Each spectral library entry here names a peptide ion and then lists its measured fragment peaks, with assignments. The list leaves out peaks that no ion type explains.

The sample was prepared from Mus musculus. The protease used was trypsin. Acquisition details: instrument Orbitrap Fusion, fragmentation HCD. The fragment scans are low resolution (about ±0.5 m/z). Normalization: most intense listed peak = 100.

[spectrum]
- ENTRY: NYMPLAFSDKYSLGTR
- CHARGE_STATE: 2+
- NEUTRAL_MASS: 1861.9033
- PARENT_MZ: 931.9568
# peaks
728.1 = 100 (y13(2+))
278.1 = 51 (b2)
1454.8 = 39 (y13)
250.1 = 38 (a2)
793.7 = 36 (y14(2+))
1455.8 = 33 (y13 13C)
409.2 = 28 (b3)
1173.6 = 25 (y10)
1026.5 = 21 (y9)
1244.7 = 19 (y11)
1174.6 = 17 (y10 13C)
1027.5 = 15 (y9 13C)
136.0 = 14 (immonium Y)
824.5 = 12 (y7)
1245.7 = 12 (y11 13C)
923.2 = 9 (precursor-H2O(2+))
175.1 = 9 (y1)
825.5 = 8 (y7 13C)
623.0 = 8 (y11(2+))
696.4 = 7 (y6)
533.4 = 6 (y5)
410.2 = 6 (b3 13C)
429.2 = 6 (y4-NH3)
1357.8 = 5 (y12)
391.3 = 5 (b3-H2O)
333.2 = 5 (y3)
1358.7 = 4 (y12 13C)
316.1 = 4 (y3-NH3)
1339.8 = 4 (y12-H2O)
1400.8 = 3 (b12-NH3)
1585.9 = 1 (y14)
Assignment confidence: 99%

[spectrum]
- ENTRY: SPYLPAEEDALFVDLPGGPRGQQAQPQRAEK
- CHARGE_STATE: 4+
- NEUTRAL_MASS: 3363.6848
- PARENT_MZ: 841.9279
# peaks
853.2 = 100 (y16(2+))
969.0 = 54 (y27(3+))
967.3 = 46 (y18(2+))
1090.3 = 37 (y20(2+))
909.7 = 30 (y17(2+))
1016.8 = 29 (y19(2+))
348.2 = 22 (b3)
1186.6 = 14 (b11)
569.2 = 14 (y16(3+))
1073.5 = 12 (b10)
1146.8 = 12 (y21(2+) or b22-H2O(2+))
461.3 = 12 (b4)
727.3 = 12 (y20(3+))
136.1 = 10 (immonium Y)
1182.4 = 9 (y22(2+))
1187.6 = 9 (b11 13C)
804.6 = 8 (y15(2+))
1074.5 = 7 (b10 13C)
433.3 = 7 (a4)
1239.9 = 5 (y23(2+))
1304.4 = 5 (y24(2+))
1369.0 = 5 (y25(2+))
185.1 = 5 (b2)
613.4 = 4 (y5-H2O)
120.2 = 3 (immonium F)
462.2 = 3 (b4 13C)
758.5 = 3 (b7)
1333.7 = 2 (b12)
1334.7 = 2 (b12 13C)
443.3 = 2 (b4-H2O)
157.1 = 2 (a2)
Assignment confidence: 99%